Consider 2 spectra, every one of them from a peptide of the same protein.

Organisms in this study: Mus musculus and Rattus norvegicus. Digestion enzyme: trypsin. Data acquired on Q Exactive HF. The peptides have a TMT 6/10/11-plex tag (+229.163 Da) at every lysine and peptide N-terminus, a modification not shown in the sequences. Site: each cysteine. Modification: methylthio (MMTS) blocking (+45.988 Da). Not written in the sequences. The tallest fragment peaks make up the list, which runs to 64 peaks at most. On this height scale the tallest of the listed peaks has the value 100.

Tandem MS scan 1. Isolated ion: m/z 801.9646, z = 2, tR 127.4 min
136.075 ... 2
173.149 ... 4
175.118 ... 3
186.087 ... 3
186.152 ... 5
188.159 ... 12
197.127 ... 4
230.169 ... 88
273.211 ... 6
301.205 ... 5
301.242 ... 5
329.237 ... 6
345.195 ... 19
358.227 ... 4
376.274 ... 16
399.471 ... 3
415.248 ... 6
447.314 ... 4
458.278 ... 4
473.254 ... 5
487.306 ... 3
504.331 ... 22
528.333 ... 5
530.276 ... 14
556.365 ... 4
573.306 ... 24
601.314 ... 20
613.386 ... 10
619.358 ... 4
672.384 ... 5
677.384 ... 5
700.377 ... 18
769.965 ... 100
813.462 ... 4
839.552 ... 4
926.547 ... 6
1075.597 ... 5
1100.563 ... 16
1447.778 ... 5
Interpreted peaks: 376.274 [y1 +K], 677.384 [y4 +GPM[Oxidation]], 345.195 [b1 +D], 473.254 [b2 +Q], 530.276 [b3 +G], 601.314 [b4 +A], 700.377 [b5 +V], 813.462 [b6 +L], 926.547 [b7 +L], 556.365 [y3-CH4SO], 613.386 [y4-CH4SO], 839.552 [y6-CH4SO], 672.384 [a5], 769.965 [prec-CH4SO++], 230.169 [tag ion]
Suggested sequence: DQGAVLLGPM[Oxidation]K
Match confidence: very strong, 99%

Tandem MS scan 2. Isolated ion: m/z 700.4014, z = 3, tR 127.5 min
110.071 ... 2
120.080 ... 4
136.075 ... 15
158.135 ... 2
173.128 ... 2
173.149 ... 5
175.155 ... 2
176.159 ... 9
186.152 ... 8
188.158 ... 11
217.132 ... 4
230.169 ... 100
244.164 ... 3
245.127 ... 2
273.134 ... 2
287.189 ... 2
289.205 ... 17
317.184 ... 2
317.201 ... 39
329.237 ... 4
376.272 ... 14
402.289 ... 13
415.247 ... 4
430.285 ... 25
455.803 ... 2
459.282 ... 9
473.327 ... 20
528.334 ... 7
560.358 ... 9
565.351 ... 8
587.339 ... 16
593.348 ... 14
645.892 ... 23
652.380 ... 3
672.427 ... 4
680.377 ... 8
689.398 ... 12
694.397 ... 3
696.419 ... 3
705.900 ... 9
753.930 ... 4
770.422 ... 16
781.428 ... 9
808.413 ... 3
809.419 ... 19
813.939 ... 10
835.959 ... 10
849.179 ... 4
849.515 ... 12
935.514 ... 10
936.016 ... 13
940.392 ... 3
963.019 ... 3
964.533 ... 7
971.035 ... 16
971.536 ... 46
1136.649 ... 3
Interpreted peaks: 376.272 [y1 +K], 473.327 [y2 +P], 560.358 [y3 +S], 689.398 [y4 +E], 645.892 [y7++ +PFK], 753.930 [y9++ +SE], 317.201 [b1 +S], 430.285 [b2 +L], 593.348 [b3 +Y], 680.377 [b4 +S], 809.419 [b5 +E], 705.900 [b8++ +PFK], 770.422 [b9++ +E], 813.939 [b10++ +S], 289.205 [a1], 402.289 [a2], 565.351 [a3], 652.380 [a4], 781.428 [a5], 694.397 [prec-H2O+++], 217.132 [int(PF-CO)], 245.127 [int(PF)], 120.080 [imm F], 136.075 [imm Y], 230.169 [tag ion]
Suggested sequence: SLYSEPFKESPK
Match confidence: very strong, 99%

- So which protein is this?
  Microtubule-associated protein 6 (Map6, Q63560, Rattus norvegicus).

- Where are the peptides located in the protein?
  SLYSEPFKESPK (537-548), DQGAVLLGPMK (690-700).

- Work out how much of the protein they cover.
  23 of 952 amino acid residues (2%).